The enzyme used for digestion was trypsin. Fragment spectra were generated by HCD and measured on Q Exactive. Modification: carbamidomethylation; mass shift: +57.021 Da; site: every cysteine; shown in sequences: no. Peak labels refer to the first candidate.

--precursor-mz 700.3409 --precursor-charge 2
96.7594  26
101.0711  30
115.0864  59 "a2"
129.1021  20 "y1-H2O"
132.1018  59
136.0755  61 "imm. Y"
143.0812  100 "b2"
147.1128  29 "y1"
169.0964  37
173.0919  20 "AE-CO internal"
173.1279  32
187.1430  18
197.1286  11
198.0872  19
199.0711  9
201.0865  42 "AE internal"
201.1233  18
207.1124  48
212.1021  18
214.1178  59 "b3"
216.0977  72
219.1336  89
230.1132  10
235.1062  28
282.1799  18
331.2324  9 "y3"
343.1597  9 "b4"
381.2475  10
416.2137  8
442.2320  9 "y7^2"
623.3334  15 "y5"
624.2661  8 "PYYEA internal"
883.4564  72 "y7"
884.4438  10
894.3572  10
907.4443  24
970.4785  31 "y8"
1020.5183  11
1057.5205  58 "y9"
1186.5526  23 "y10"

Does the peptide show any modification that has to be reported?
The answer is no.

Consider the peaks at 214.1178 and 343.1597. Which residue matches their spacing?
The separation is 129.0419, consistent with glutamate (E) at residue mass 129.0426.

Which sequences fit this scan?
AAAESSPYYEALK
Conf.: almost certain, 99%

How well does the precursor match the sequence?
Compared with the calculated m/z (700.3406), the error amounts to +0.4 ppm.

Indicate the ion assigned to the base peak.
The peak at m/z 143.0812 belongs to b2, i.e. the first 2 residues (AA), charge 1+.

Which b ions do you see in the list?
b2, b3 and b4.

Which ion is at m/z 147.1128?
m/z 147.1128 is assigned as y1, that is, the last residue (K), charge 1+.